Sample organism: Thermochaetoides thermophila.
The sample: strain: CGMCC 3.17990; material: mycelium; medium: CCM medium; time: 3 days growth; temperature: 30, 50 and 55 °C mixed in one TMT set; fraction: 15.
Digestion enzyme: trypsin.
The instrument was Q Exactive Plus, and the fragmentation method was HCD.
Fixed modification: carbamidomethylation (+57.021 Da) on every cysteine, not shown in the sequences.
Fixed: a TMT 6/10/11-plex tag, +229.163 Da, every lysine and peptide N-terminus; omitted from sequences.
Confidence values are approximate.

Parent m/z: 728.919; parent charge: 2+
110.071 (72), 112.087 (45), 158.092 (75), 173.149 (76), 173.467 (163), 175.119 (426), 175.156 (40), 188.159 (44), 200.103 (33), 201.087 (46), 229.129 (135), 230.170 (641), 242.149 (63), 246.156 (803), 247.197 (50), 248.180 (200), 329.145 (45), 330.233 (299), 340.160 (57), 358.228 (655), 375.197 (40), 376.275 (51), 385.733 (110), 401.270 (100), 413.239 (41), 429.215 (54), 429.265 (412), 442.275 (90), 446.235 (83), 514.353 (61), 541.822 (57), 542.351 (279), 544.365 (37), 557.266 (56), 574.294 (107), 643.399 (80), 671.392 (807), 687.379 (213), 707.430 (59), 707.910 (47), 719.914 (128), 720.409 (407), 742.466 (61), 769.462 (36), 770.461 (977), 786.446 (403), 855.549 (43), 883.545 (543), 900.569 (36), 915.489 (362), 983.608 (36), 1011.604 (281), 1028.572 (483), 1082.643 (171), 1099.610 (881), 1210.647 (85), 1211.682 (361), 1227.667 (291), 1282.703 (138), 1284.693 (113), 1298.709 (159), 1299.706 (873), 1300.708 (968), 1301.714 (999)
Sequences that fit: {"QALEVIQAEAR": "99%"}
Modified residues: only the fixed ones; Calculated mass: 1455.8248 Da; Cleavages seen: 10 of 10; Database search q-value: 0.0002; Organism: Chaetomium thermophilum; Observed mass: 1455.823 Da
Assigned peaks:
- immonium R-NH3, 112.087
- y1-NH3, 158.092
- y1, 175.119
- internal QA, 200.103
- internal AE, 201.087
- y2-NH3, 229.129
- cleaved tag, 230.170
- internal IQ, 242.149
- y2, 246.156
- internal QAE, 329.145
- a1, 330.233
- b1, 358.228
- y3, 375.197
- a2, 401.270
- internal ALEV, 413.239
- b2, 429.265
- y4, 446.235
- a3, 514.353
- b3, 542.351
- y5-NH3, 557.266
- y5, 574.294
- a4, 643.399
- b4, 671.392
- y6, 687.379
- prec-H2O++, 719.914
- prec-NH3++, 720.409
- a5, 742.466
- b5, 770.461
- y7, 786.446
- a6, 855.549
- b6, 883.545
- y8, 915.489
- a7, 983.608
- b7, 1011.604
- y9, 1028.572
- b8, 1082.643
- y10, 1099.610
- b9, 1211.682